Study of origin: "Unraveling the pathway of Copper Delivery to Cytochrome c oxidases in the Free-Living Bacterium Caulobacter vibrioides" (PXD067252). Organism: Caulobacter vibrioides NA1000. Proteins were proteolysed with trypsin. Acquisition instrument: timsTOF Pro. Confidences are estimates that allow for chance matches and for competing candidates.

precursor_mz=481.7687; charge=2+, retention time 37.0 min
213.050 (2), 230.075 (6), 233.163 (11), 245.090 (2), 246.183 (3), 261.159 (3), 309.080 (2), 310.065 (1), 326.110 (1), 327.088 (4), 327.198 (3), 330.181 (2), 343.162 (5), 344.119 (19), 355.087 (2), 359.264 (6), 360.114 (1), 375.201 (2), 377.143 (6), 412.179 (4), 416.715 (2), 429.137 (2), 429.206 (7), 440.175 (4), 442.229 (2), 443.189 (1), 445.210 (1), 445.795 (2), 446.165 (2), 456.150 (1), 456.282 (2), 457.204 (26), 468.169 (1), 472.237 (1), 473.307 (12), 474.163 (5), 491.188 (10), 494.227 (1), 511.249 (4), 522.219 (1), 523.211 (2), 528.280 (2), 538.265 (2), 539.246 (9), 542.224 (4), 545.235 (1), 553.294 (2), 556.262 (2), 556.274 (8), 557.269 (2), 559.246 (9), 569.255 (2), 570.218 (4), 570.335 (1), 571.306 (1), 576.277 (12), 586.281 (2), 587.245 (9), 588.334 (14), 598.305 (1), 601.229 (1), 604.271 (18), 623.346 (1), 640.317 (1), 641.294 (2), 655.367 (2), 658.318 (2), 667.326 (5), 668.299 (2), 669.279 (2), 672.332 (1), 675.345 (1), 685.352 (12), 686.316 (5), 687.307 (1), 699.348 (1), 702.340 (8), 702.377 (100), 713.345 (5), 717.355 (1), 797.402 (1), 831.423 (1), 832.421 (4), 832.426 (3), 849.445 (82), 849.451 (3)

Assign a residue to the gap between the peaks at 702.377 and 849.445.
They sit 147.068 apart, and that matches phenylalanine (F) (residue mass 147.068).

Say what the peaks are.
m/z 375.201: y3
m/z 702.377: y6
m/z 849.445: y7
m/z 261.159: b2
m/z 473.307: b4
m/z 588.334: b5
m/z 586.281: y5-NH3
m/z 685.352: y6-NH3
m/z 831.423: y7-H2O
m/z 832.421: y7-NH3
m/z 416.715: y7-NH3^2
m/z 570.335: b5-H2O
m/z 233.163: a2

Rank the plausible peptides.
  LFVLDAER, good

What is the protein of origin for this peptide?
DUF1778 domain-containing protein (CA606_10580, A0A290MZS6), residues 70 to 77.

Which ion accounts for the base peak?
The peak at m/z 702.377 belongs to y6, i.e. the last 6 residues (VLDAER), charge 1+.

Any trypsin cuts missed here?
Missed sites: 0.